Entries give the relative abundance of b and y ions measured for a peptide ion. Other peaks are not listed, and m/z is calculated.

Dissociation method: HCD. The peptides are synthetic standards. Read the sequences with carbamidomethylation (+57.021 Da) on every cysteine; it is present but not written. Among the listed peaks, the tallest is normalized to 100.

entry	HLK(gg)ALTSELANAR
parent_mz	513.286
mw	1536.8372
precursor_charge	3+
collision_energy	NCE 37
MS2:
175.12:42.0 "y1"
246.16:9.0 "y2"
251.15:32.0 "b2"
339.21:4.0 "b5²⁺"
360.20:27.0 "y3"
389.73:7.0 "b6²⁺"
431.24:100.0 "y4"
493.29:9.0 "b3"
544.32:90.0 "y5"
554.31:3.0 "b9²⁺"
564.33:20.0 "b4"
673.36:41.0 "y6"
677.41:16.0 "b5"
760.39:63.0 "y7"
778.46:6.0 "b6"
861.44:25.0 "y8"
865.49:4.0 "b7"
994.53:9.0 "b8"
//

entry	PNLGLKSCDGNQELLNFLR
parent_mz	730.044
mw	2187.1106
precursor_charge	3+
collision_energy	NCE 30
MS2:
175.12:21.0 "y1"
212.10:4.0 "b2"
288.20:15.0 "y2"
325.19:5.0 "b3"
382.21:2.0 "b4"
388.24:3.0 "y6²⁺"
435.27:24.0 "y3"
493.24:5.0 "b9²⁺"
495.29:7.0 "b5"
516.80:2.0 "y8²⁺"
521.75:2.0 "b10²⁺"
549.31:70.0 "y4"
573.82:1.0 "y9²⁺"
578.77:14.0 "b11²⁺"
623.39:34.0 "b6"
642.80:36.0 "b12²⁺"
662.40:100.0 "y5"
707.33:23.0 "b13²⁺"
710.42:18.0 "b7"
763.87:3.0 "b14²⁺"
775.48:90.0 "y6"
870.45:11.0 "b8"
877.43:2.0 "b16²⁺"
904.53:69.0 "y7"
950.96:4.0 "b17²⁺"
985.48:19.0 "b9"
1032.58:21.0 "y8"
1042.50:17.0 "b10"
1146.63:4.0 "y9"
1156.54:18.0 "b11"
1203.65:4.0 "y10"
1284.60:4.0 "b12"
1318.68:2.0 "y11"
1413.64:4.0 "b13"
//

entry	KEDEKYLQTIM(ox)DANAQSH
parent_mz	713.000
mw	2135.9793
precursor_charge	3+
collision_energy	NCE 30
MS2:
156.08:100.0 "y1"
243.11:69.8 "y2"
258.14:7.6 "b2"
314.15:3.8 "y6²⁺"
371.17:13.2 "y3"
373.17:15.1 "b3"
442.20:13.2 "y4"
445.18:13.2 "y8²⁺"
453.73:3.8 "b7²⁺"
501.72:9.4 "y9²⁺"
502.21:17.0 "b4"
517.76:5.7 "b8²⁺"
556.25:22.6 "y5"
568.29:17.0 "b9²⁺"
624.83:11.3 "b10²⁺"
627.28:30.2 "y6"
630.31:17.0 "b5"
698.34:3.8 "b11²⁺"
742.31:43.4 "y7"
755.86:9.4 "b12²⁺"
793.37:11.3 "b6"
883.92:3.8 "b15²⁺"
889.35:69.8 "y8"
906.46:18.9 "b7"
940.43:9.4 "y16²⁺"
947.95:5.7 "b16²⁺"
991.46:3.8 "b17²⁺"
1002.43:13.2 "y9"
1004.95:11.3 "y17²⁺"
1034.52:15.1 "b8"
1103.48:17.0 "y10"
1135.56:9.4 "b9"
1248.65:3.8 "b10"
//

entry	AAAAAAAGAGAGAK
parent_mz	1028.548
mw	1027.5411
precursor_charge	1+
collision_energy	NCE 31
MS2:
214.12:12.0 "b3"
275.17:13.0 "y3"
285.16:28.0 "b4"
346.21:15.0 "y4"
356.19:53.0 "b5"
403.23:64.0 "y5"
427.23:73.0 "b6"
474.27:43.0 "y6"
498.27:24.0 "b7"
531.29:100.0 "y7"
555.29:35.0 "b8"
602.33:72.0 "y8"
626.33:25.0 "b9"
673.36:56.0 "y9"
683.35:34.0 "b10"
744.40:26.0 "y10"
754.38:17.0 "b11"
811.41:11.0 "b12"
815.44:12.0 "y11"
882.44:11.0 "b13"
//

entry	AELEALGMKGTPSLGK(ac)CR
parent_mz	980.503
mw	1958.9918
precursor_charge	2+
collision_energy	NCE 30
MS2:
201.09:18.0 "b2"
314.17:28.0 "b3"
443.21:14.0 "b4"
514.25:29.0 "b5"
562.28:15.0 "y4"
627.33:12.0 "b6"
667.34:11.0 "y12²⁺"
675.36:4.0 "y5"
684.36:17.0 "b7"
723.88:18.0 "y13²⁺"
759.40:29.0 "y14²⁺"
815.40:10.0 "b8"
823.92:17.0 "y15²⁺"
859.45:73.0 "y7"
880.46:29.0 "y16²⁺"
960.49:14.0 "y8"
1000.51:9.0 "b10"
1017.51:100.0 "y9"
1101.56:19.0 "b11"
1145.61:57.0 "y10"
1276.65:21.0 "y11"
1333.67:83.0 "y12"
1446.76:21.0 "y13"
1517.79:5.0 "y14"
1646.84:3.0 "y15"
//